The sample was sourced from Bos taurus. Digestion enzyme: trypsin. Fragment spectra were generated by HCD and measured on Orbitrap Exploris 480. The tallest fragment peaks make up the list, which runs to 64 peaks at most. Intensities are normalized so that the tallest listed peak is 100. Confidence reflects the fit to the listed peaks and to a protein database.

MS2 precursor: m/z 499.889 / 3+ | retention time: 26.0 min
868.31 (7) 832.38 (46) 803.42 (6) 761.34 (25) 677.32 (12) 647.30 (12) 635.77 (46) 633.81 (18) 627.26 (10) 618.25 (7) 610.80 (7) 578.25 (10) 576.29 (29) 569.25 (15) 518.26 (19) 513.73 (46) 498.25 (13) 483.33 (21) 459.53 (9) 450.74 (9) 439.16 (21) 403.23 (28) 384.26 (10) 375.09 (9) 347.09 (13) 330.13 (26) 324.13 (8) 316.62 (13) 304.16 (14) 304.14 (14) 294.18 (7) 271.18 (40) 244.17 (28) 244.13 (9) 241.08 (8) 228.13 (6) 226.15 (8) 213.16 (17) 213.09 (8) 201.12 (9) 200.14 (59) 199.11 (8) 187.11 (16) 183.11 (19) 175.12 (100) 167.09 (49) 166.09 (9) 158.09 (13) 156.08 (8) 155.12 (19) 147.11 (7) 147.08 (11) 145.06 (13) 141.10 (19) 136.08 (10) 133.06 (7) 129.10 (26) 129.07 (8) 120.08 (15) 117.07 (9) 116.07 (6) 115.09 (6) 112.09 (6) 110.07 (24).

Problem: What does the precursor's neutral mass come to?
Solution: 1496.645 Da, which is the difference m/z − 1.00728 multiplied by 3.

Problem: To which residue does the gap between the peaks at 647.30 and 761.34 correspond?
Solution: A residue mass of 114.04, that of asparagine (N), matches the observed gap of 114.04.

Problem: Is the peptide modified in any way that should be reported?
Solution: Yes; carbamidomethylation on H5.

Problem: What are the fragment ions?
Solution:
* 175.12 = y(1) +R
* 304.16 = y(2) +E
* 403.23 = y(3) +V
* 518.26 = y(4) +D
* 647.30 = y(5) +E
* 761.34 = y(6) +N
* 832.38 = y(7) +A
* 513.73 = y(8)(2+) +H[Carbamidomethyl]
* 578.25 = y(9)(2+) +E
* 635.77 = y(10)(2+) +D
* 228.13 = b(2) +NI
* 158.09 = y(1)-17
* 569.25 = y(9)-18(2+)
* 627.26 = y(10)-17(2+)
* 200.14 = a(2)
* 324.13 = int(EH[Carbamidomethyl])
* 439.16 = int(DEH[Carbamidomethyl])
* 110.07 = H immonium
* 112.09 = R-17 immonium

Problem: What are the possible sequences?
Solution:
1. NIDEH[Carbamidomethyl]ANEDVER (prob. 90%)

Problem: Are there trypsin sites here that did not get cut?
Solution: Zero.

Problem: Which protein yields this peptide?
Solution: small monomeric GTPase (RAB10, A6QLS9), residues 106 to 117.

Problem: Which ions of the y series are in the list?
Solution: y1, y2, y3, y4, y5, y6, y7, y8, y9 and y10.